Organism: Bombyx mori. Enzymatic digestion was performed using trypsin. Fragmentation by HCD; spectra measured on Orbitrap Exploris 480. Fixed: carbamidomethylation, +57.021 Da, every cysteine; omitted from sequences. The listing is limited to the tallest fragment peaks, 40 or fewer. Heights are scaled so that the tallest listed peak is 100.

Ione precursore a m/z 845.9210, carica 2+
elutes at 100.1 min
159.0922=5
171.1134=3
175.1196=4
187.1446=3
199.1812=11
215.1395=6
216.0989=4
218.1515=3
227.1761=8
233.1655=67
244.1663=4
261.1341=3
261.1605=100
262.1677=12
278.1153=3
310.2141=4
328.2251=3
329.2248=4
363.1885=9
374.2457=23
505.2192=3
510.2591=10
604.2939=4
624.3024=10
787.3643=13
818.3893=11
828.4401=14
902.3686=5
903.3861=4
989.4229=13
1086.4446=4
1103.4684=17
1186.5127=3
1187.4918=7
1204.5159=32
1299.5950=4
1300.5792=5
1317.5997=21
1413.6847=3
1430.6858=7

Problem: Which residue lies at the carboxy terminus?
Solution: Lysine (K).

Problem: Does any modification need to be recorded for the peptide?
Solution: No, none.

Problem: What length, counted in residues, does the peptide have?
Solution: Its length is 14 residues.

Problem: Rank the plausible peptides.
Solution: LFILTNSDYNFTDK
How sure: 0.99
Alternatives: n/a

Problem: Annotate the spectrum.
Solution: internal LT-CO = 187.1446; internal IL-CO = 199.1812; internal LT = 215.1395; internal TN = 216.0989; internal IL = 227.1761; a2 = 233.1655; b2 = 261.1605; internal YN = 278.1153; internal ILT-H2O = 310.2141; internal ILT = 328.2251; y3 = 363.1885; b3 = 374.2457; y4 = 510.2591; y5 = 624.3024; y6 = 787.3643; y8 = 989.4229; y9-NH3 = 1086.4446; y9 = 1103.4684; y10-H2O = 1186.5127; y10-NH3 = 1187.4918; y10 = 1204.5159; y11-H2O = 1299.5950; y11-NH3 = 1300.5792; y11 = 1317.5997; y12 = 1430.6858

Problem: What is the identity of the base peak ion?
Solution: The peak at m/z 261.1605 comes from b2, that is, the first 2 residues (LF), charge 1+.